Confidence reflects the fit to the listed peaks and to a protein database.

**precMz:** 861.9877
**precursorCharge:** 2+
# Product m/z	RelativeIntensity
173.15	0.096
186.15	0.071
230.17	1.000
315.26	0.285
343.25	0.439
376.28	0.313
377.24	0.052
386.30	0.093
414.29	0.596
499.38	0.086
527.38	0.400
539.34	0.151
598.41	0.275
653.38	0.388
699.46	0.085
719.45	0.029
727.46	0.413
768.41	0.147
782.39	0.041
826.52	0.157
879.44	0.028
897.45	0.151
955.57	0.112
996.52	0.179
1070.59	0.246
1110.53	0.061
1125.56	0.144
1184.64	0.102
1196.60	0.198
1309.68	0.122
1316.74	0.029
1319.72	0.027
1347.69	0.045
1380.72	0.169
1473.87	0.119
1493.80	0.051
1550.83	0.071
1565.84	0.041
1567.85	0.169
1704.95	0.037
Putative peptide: (tmt)-LALAEVEDNYK(tmt) (very strong)
Modified residues: a TMT 6/10/11-plex tag on the N-terminus and a TMT 6/10/11-plex tag on K11; Calculated monoisotopic mass: 1721.9605 Da; Precursor error: +0.2 ppm; Intensity explained: 88%; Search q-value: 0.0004; From protein: Tax1 binding protein 1 (TAX1BP1, A0A8I3RZI9); Position in protein: 577-587; Stretches of unproven order: none
Matched peaks: [(376.28, "y1"), (539.34, "y2"), (653.38, "y3"), (768.41, "y4"), (897.45, "y5"), (996.52, "y6"), (1125.56, "y7"), (1196.60, "y8"), (1309.68, "y9"), (1380.72, "y10"), (343.25, "b1"), (414.29, "b2"), (527.38, "b3"), (598.41, "b4"), (727.46, "b5"), (826.52, "b6"), (955.57, "b7"), (1070.59, "b8"), (1184.64, "b9"), (1347.69, "b10"), (879.44, "y5-H2O"), (315.26, "a1"), (386.30, "a2"), (499.38, "a3"), (699.46, "a5"), (230.17, "intact tag")]

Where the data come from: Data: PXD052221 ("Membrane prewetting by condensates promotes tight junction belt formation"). Sampled organism(s): Canis lupus familiaris. Recorded for this sample: strain: MDCK-II. The peptides come from proteins digested with trypsin. The data come from Orbitrap Fusion Lumos.